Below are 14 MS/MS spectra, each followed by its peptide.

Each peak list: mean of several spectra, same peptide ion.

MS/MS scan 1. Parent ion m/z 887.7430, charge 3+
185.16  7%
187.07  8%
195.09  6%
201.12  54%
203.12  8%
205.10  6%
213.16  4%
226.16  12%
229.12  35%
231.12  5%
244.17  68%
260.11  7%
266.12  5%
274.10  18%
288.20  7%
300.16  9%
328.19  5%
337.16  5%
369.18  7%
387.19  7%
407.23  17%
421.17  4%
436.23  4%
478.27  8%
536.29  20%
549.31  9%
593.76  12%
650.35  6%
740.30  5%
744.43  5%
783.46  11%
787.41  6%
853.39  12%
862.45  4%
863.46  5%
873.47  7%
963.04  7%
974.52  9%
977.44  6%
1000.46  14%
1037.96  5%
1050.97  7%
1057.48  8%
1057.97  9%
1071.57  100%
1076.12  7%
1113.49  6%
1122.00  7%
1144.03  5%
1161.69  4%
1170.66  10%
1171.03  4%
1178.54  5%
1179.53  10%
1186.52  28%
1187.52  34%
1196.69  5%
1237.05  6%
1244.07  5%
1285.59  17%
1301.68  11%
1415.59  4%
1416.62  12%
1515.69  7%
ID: DLAC[+57.0215]LGFSADLVM[+15.9949]QSFCHTAAYPK
Match probability: 90%
Monoisotopic mass: 2660.2073 Da | Matched intensity: 33% | Order not shown by the fragments: D1-L2, C4-C17, P23-K24
Annotated peaks:
  201.12 a2
  226.16 y2-H2O
  229.12 b2
  244.17 y2
  274.10 internal-SAD
  300.16 b3
  328.19 internal-DLV
  387.19 internal-SADL
  407.23 y3
  421.17 internal-FSAD
  478.27 y4
  549.31 y5
  650.35 y6
  787.41 y7

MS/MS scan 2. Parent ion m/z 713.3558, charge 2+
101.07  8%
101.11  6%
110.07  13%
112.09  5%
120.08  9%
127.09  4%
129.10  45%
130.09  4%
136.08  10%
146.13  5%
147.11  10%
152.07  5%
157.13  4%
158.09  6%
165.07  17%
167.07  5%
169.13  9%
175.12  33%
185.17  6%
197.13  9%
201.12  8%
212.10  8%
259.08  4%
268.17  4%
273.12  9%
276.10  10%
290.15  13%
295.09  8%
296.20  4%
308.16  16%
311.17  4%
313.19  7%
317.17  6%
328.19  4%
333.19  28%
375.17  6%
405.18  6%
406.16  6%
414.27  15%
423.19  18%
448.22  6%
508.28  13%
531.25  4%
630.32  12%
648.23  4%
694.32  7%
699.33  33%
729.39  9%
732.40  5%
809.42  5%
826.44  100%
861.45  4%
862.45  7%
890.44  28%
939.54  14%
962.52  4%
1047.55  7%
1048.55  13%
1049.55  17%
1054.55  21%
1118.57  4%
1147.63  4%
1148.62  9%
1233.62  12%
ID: KY[+15.9949]DIPVVM[+15.9949]DSAR
Match probability: 99%
Monoisotopic mass: 1424.6970 Da | Matched intensity: 49% | Order not shown by the fragments: K1-Y2, P5-V6, V7-M8, S10-A11
Annotated peaks:
  101.11 a1
  112.09 imm(R-NH3)
  136.08 imm(Y)
  158.09 y1-NH3
  175.12 y1
  290.15 b2-H2O
  296.20 internal-PVV
  308.16 b2
  333.19 y3
  405.18 b3-H2O
  406.16 b3-NH3
  423.19 b3
  448.22 y4
  531.25 y5-CH4SO
  630.32 y6-CH4SO
  694.32 y6
  729.39 y7-CH4SO
  826.44 y8-CH4SO
  890.44 y8
  939.54 y9-CH4SO
  1054.55 y10-CH4SO
  1233.62 y11-CH4SO

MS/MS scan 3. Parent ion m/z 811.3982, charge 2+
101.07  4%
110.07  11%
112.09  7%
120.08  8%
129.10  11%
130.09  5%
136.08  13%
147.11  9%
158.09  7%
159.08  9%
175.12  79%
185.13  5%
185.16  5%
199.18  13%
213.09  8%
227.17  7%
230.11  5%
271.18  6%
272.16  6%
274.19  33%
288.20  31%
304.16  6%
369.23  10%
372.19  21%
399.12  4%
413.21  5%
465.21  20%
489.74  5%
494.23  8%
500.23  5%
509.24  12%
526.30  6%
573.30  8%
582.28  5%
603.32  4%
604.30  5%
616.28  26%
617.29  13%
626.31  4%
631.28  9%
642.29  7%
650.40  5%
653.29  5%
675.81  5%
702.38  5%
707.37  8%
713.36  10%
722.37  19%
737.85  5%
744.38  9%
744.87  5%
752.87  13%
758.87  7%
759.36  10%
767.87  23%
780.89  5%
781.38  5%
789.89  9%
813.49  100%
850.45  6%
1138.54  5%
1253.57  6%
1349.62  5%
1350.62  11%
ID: SALPDC[+57.0215]L[+15.9949]FVEADIR
Match probability: 99%
Monoisotopic mass: 1620.7818 Da | Matched intensity: 32% | Order not shown by the fragments: C6-F8, E10-D12
Annotated peaks:
  112.09 imm(R-NH3)
  120.08 imm(F)
  158.09 y1-NH3
  159.08 b2
  175.12 y1
  271.18 y2-NH3
  272.16 b3
  288.20 y2
  369.23 b4
  603.32 y5
  675.81 y11++
  702.38 y6
  758.87 y13-H2O++
  759.36 y13-NH3++
  767.87 y13++
  1138.54 y9
  1253.57 y10
  1350.62 y11

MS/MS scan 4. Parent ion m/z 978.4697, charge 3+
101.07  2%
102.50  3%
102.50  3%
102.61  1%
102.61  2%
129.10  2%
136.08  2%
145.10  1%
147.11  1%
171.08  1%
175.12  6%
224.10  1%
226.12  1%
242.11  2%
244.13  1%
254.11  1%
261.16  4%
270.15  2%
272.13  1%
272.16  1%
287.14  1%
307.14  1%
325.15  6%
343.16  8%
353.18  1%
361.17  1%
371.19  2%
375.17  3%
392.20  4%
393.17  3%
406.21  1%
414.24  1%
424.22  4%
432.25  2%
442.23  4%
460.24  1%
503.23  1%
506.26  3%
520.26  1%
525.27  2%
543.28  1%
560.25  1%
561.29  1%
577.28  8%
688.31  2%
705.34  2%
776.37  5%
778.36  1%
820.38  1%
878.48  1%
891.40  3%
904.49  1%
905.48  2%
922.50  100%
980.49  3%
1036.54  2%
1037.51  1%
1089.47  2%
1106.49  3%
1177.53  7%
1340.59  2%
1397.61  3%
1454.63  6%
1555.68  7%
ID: LAFTAGTSVAATSTVTGGYAQSDAQGQMNK
Match probability: 99%
Monoisotopic mass: 2932.3873 Da | Matched intensity: 28% | Order not shown by the fragments: L1-V15, Q21-S22
Annotated peaks:
  101.07 imm(Q)
  129.10 y1-H2O
  136.08 imm(Y)
  147.11 y1
  244.13 y2-NH3
  261.16 y2
  287.14 internal-AQS
  361.17 internal-ATST
  375.17 y3-NH3
  392.20 y3
  520.26 y4
  560.25 y5-NH3
  577.28 y5
  688.31 y6-NH3
  705.34 y6
  776.37 y7
  891.40 y8
  1089.47 y10-NH3
  1106.49 y10
  1177.53 y11
  1340.59 y12
  1397.61 y13
  1454.63 y14
  1555.68 y15

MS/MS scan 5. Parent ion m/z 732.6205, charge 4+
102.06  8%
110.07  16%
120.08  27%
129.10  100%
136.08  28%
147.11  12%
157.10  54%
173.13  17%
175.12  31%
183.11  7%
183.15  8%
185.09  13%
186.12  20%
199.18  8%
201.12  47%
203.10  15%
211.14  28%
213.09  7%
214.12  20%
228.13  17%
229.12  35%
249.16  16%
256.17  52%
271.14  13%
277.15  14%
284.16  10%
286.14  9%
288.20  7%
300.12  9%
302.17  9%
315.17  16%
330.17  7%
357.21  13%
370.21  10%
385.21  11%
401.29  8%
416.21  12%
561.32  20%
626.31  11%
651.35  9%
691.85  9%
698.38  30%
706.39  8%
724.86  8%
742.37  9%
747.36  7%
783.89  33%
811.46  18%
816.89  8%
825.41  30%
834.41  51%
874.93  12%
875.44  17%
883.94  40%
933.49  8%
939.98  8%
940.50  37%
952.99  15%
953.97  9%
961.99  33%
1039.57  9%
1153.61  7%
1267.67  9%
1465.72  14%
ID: GVVETS[+42.0106]LNVGVVTM[+15.9949]TDNNVEIHC[+57.0215]LIR
Match probability: 99%
Monoisotopic mass: 2926.4528 Da | Matched intensity: 40% | Order not shown by the fragments: G1-V2, T5-M14, D16-N17
Annotated peaks:
  102.06 imm(E)
  110.07 imm(H)
  129.10 a2
  157.10 b2
  175.12 y1
  256.17 b3
  271.14 internal-NVG
  288.20 y2
  330.17 internal-VET
  357.21 a4
  370.21 internal-NVGV
  385.21 b4
  401.29 y3
  561.32 y4
  691.85 y11++
  698.38 y5
  742.37 y12++
  811.46 y6
  940.50 y7
  1039.57 y8
  1153.61 y9
  1465.72 y12-H2O

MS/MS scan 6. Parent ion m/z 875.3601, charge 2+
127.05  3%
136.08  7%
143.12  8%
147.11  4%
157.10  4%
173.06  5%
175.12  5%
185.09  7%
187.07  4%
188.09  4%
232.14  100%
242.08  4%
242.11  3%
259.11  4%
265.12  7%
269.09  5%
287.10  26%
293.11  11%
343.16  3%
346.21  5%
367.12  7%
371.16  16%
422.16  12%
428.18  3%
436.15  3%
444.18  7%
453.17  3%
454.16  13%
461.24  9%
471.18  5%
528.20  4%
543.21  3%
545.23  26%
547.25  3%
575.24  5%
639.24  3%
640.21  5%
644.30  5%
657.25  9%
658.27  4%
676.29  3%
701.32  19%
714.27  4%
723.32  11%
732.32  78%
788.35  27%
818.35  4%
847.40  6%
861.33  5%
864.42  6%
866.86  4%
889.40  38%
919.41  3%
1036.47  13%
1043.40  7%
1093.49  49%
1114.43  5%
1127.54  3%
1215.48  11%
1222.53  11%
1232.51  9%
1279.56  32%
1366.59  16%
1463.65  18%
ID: YEEITASC[+58.0055]SC[+57.0215]GNVMK
Match probability: 90%
Monoisotopic mass: 1748.7056 Da | Matched intensity: 9% | Order not shown by the fragments: Y1-E2, S7-M14
Annotated peaks:
  136.08 imm(Y)
  147.11 y1
  265.12 a2
  293.11 b2
  422.16 b3
  1043.40 y9
  1114.43 y10
  1215.48 y11

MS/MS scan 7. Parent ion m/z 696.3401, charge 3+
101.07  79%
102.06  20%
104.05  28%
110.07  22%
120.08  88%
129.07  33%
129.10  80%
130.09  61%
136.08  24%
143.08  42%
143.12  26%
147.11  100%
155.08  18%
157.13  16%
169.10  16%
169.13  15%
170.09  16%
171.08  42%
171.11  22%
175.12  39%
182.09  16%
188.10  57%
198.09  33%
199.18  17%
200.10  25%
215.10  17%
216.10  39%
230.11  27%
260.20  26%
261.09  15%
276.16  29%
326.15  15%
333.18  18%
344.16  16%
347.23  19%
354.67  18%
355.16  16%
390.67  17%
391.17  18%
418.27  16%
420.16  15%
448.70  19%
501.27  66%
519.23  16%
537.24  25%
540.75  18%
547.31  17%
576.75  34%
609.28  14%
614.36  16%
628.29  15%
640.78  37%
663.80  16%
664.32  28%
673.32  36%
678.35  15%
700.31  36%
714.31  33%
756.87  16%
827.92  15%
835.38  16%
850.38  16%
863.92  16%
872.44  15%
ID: NTQAVLDGSLDQFIEASLK, carrying a potassium ion in place of a proton (+37.956 Da) at an undetermined site
Match probability: 90%
Annotated peaks:
  101.07 imm(Q)
  102.06 imm(E)
  120.08 imm(F)
  129.10 y1-H2O
  130.09 y1-NH3
  147.11 y1
  188.10 a2
  198.09 b2-H2O
  216.10 b2
  260.20 y2
  326.15 b3-H2O
  344.16 b3
  347.23 y3
  391.17 internal-DQF
  418.27 y4
  547.31 y5
  827.92 y15-H2O++
  863.92 y16-NH3++
  872.44 y16++

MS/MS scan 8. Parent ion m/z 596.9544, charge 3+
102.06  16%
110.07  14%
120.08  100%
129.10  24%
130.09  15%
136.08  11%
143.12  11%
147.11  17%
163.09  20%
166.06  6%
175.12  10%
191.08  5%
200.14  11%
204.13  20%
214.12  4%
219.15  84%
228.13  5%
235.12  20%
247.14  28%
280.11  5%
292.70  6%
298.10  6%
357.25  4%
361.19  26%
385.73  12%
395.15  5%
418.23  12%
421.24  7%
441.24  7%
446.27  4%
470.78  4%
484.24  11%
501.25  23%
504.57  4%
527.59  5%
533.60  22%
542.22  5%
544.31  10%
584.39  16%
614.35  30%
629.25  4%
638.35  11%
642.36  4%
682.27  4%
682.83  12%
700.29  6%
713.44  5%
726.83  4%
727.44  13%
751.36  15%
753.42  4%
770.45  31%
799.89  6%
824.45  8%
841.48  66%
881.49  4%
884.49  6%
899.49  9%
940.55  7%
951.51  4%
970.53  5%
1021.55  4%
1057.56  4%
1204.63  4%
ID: [+43.0058]-FPHC[+57.0215]FSAEGEARPLK
Match probability: 99%
Monoisotopic mass: 1787.8413 Da | Matched intensity: 47% | Order not shown by the fragments: G9-E10, A11-L14
Annotated peaks:
  102.06 imm(E)
  110.07 imm(H)
  120.08 imm(F)
  129.10 y1-H2O
  130.09 y1-NH3
  147.11 y1
  163.09 a1
  191.08 b1
  292.70 y5++
  385.73 y7++
  395.15 internal-PHC[+57.0215]
  441.24 y8-H2O++
  501.25 y13+++
  533.60 y14+++
  542.22 internal-PHC[+57.0215]F
  584.39 y5
  629.25 internal-PHC[+57.0215]FS
  682.83 y12++
  700.29 internal-PHC[+57.0215]FSA
  751.36 y13++
  753.42 y7-NH3
  770.45 y7
  799.89 y14++
  881.49 y8-H2O
  899.49 y8
  970.53 y9
  1057.56 y10
  1204.63 y11

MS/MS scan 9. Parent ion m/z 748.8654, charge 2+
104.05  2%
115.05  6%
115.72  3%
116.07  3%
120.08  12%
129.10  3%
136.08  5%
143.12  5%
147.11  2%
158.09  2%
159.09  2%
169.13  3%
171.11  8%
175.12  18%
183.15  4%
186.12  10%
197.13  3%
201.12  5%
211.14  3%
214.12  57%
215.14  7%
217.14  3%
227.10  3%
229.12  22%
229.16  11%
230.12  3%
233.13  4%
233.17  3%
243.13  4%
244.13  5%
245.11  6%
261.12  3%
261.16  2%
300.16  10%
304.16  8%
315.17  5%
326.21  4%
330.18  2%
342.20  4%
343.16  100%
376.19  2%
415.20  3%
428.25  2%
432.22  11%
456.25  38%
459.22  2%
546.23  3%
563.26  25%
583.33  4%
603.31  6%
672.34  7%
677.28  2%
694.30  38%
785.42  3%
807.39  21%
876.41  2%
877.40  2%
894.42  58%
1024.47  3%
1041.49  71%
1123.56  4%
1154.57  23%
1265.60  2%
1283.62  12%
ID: [+43.0058]-AVELFSLMMQER
Match probability: 99%
Monoisotopic mass: 1495.7163 Da | Matched intensity: 84% | Order not shown by the fragments: none
Annotated peaks:
  104.05 imm(M)
  115.05 b1
  120.08 imm(F)
  158.09 y1-NH3
  175.12 y1
  186.12 a2
  201.12 internal-SL
  214.12 b2
  215.14 internal-EL-CO
  229.12 internal-VE
  230.12 internal-VE M+1
  233.17 internal-LF-CO
  243.13 internal-EL
  261.16 internal-LF
  304.16 y2
  315.17 a3
  342.20 internal-VEL
  343.16 b3
  415.20 y3-NH3
  428.25 a4
  432.22 y3
  456.25 b4
  546.23 y4-NH3
  563.26 y4
  603.31 b5
  672.34 b6-H2O
  677.28 y5-NH3
  694.30 y5
  785.42 b7-H2O
  807.39 y6
  876.41 y7-H2O
  877.40 y7-NH3
  894.42 y7
  1024.47 y8-NH3
  1041.49 y8
  1154.57 y9
  1265.60 y10-H2O
  1283.62 y10

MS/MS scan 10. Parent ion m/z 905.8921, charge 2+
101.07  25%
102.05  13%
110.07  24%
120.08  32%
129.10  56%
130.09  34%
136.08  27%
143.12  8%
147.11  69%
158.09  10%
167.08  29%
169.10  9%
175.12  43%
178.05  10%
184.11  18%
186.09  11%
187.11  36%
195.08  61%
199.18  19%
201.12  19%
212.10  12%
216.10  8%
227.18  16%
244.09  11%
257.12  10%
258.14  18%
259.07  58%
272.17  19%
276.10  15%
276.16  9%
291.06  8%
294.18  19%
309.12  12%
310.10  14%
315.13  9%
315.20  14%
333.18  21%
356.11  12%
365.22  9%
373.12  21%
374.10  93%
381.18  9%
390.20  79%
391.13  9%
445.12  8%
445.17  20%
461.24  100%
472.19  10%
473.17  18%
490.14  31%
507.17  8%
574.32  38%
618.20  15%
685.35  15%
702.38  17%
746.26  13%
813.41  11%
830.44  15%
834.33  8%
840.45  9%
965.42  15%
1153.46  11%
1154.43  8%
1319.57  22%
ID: QM[+15.9949]DVCADVCQQIAGGEK
Match probability: 99%
Monoisotopic mass: 1809.7696 Da | Matched intensity: 55% | Order not shown by the fragments: Q1-M2, V4-C9
Annotated peaks:
  101.07 a1
  102.05 imm(E)
  129.10 y1-H2O
  130.09 y1-NH3
  147.11 y1
  186.09 internal-AGG
  212.10 b2-CH4SO
  244.09 internal-GGE
  257.12 internal-QQ
  258.14 y2-H2O
  259.07 b2-NH3
  276.10 b2
  276.16 y2
  315.13 internal-AGGE
  333.18 y3
  373.12 b3-H2O
  374.10 b3-NH3
  390.20 y4
  391.13 b3
  461.24 y5
  472.19 b4-H2O
  473.17 b4-NH3
  574.32 y6
  685.35 y7-NH3
  702.38 y7
  813.41 y8-NH3
  830.44 y8

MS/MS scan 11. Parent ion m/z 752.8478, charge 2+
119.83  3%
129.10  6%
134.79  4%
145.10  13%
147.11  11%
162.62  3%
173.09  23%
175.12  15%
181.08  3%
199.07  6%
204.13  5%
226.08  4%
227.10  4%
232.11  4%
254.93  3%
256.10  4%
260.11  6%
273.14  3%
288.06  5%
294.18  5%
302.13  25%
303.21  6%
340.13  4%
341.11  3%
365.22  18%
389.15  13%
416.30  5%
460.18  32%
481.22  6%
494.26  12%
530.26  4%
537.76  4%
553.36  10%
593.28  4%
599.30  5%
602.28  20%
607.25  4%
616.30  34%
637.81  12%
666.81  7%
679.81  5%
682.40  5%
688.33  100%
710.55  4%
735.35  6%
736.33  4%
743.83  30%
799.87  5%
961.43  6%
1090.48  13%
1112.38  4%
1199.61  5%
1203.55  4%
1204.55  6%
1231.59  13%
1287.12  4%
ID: TAEIC[+305.0682]EHLKR
Match probability: 99%
Monoisotopic mass: 1503.6810 Da | Matched intensity: 32% | Order not shown by the fragments: T1-A2
Annotated peaks:
  145.10 a2
  173.09 b2
  175.12 y1
  302.13 b3
  303.21 y2
  416.30 y3
  553.36 y4
  593.28 y7-H2O++
  602.28 y7++
  666.81 y8++
  682.40 y5
  743.83 p-H2O++
  1090.48 y6
  1203.55 y7
  1204.55 y7 M+1

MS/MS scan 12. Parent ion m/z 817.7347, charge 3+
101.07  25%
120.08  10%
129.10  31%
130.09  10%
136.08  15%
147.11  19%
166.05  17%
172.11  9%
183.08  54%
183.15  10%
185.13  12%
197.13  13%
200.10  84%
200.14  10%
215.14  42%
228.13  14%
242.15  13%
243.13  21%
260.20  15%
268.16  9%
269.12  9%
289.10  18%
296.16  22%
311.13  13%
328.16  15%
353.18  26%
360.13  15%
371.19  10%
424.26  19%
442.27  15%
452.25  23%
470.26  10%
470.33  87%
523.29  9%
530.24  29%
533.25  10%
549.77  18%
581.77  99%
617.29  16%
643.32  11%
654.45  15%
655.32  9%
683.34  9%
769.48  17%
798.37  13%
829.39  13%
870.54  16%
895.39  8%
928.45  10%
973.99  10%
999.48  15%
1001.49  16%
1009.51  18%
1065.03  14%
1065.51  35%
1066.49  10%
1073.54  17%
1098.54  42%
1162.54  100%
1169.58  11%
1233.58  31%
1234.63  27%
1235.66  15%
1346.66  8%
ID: AQQAMQLM[+15.9949]QESNY[+42.0106]TDALPLLK
Match probability: 85%
Other possibilities: AQQAM[+15.9949]QLMQESNY[+42.0106]TDALPLLK 5%
Localization is not certain.
Monoisotopic mass: 2450.1821 Da | Matched intensity: 32% | Order not shown by the fragments: A1-Q2, A4-M5, Q6-T14, A16-L17, P18-L19
Annotated peaks (top candidate):
  101.07 imm(Q)
  129.10 y1-H2O
  130.09 y1-NH3
  136.08 imm(Y)
  147.11 y1
  172.11 a2
  183.08 b2-NH3
  200.10 b2
  260.20 y2
  311.13 b3-NH3
  328.16 b3
  470.33 y4
  530.24 b5
  654.45 y6
  769.48 y7

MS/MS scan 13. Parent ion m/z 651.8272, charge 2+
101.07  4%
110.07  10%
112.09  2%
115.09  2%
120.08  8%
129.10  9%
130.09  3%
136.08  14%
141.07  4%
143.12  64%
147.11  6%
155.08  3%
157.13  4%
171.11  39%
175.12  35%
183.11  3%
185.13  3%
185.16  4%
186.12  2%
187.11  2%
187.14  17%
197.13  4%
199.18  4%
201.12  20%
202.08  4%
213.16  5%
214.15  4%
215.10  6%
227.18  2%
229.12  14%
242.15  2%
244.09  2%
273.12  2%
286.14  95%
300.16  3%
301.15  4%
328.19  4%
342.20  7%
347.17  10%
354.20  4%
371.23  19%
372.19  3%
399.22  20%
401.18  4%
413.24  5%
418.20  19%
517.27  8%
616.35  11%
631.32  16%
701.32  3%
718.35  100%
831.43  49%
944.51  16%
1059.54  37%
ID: AVDLIC[+57.0215]NVAGDR
Match probability: 99%
Monoisotopic mass: 1301.6398 Da | Matched intensity: 53% | Order not shown by the fragments: A1-V2, I5-C6, G10-D11
Annotated peaks:
  112.09 imm(R-NH3)
  143.12 a2
  171.11 b2
  175.12 y1
  187.11 internal-VD-CO
  199.18 internal-LI-CO
  201.12 internal-DL-CO
  215.10 internal-VD
  227.18 internal-LI
  229.12 internal-DL
  244.09 internal-AGD
  273.12 y2-NH3
  286.14 b3
  328.19 internal-VDL
  342.20 internal-DLI
  347.17 y3
  371.23 a4
  399.22 b4
  401.18 y4-NH3
  418.20 y4
  517.27 y5
  631.32 y6

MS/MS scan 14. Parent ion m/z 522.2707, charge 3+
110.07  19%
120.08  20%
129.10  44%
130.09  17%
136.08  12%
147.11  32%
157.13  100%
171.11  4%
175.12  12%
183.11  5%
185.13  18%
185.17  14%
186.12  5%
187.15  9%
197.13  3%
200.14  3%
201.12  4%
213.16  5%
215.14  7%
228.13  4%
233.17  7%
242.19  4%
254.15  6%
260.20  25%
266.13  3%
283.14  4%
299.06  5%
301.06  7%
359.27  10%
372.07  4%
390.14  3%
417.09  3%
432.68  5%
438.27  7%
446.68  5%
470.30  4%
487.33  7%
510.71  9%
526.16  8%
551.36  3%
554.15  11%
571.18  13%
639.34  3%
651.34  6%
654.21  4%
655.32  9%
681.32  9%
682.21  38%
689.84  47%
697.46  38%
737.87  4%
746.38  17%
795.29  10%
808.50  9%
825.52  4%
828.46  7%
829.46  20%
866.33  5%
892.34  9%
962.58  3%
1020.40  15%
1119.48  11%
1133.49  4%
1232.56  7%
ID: ALCPDCHQPLQVLK
Match probability: 99%
Monoisotopic mass: 1563.7902 Da | Matched intensity: 45% | Order not shown by the fragments: A1-L2, P4-C6, P9-L10
Annotated peaks:
  110.07 imm(H)
  129.10 y1-H2O
  130.09 y1-NH3
  147.11 y1
  157.13 a2
  185.13 b2
  242.19 y2-H2O
  260.20 y2
  359.27 y3
  438.27 internal-PLQV
  470.30 y4-NH3
  487.33 y4
  551.36 internal-PLQVL
  639.34 y11++
  697.46 y6
  808.50 y7-NH3
  825.52 y7
  962.58 y8

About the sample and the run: Species sampled: Escherichia coli. Fragmentation by HCD.